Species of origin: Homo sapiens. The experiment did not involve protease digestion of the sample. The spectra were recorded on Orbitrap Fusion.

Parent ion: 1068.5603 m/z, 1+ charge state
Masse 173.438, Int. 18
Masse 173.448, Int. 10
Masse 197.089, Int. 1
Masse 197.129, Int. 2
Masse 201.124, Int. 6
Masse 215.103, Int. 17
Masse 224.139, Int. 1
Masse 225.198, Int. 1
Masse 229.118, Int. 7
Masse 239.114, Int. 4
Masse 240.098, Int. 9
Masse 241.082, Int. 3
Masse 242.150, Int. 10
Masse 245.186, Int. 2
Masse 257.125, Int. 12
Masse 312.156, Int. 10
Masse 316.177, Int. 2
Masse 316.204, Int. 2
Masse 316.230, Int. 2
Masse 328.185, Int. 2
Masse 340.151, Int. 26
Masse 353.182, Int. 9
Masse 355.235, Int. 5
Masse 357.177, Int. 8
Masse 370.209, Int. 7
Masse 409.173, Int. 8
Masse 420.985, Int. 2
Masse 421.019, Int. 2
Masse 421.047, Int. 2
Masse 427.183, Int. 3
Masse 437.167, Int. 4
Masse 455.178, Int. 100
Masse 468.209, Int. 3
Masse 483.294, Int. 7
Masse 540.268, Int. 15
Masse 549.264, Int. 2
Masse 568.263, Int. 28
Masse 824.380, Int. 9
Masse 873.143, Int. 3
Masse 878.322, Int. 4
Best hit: (pyro)-QEVDLQQLI (confident, 99%)
Modified residues: cyclisation to pyroglutamate on the N-terminus | Chemical formula: C47H77N11O17 | Theoretical neutral mass: 1067.5499 Da | Precursor error: +2.9 ppm | Explained intensity: 76% | Bonds covered: 5 of 8 | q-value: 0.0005 | Protein match: Gasdermin-E (GSDME, O60443) | Protein positions: 121-129 | Taxon: Homo sapiens | Measured neutral mass: 1067.553 Da
Assignments: 201.124 (int(EV-CO)) | 215.103 (int(VD)) | 229.118 (int(EV)) | 241.082 (b2+) | 242.150 (int(LQ)) | 245.186 (y2+) | 257.125 (int(QQ)) | 312.156 (a3+) | 328.185 (int(VDL)) | 340.151 (b3+) | 355.235 (y3-H2O+) | 357.177 (int(DLQ)) | 370.209 (int(LQQ)) | 427.183 (a4+) | 437.167 (b4-H2O+) | 455.178 (b4+) | 483.294 (y4-H2O+) | 540.268 (a5+) | 568.263 (b5+) | 824.380 (b7+)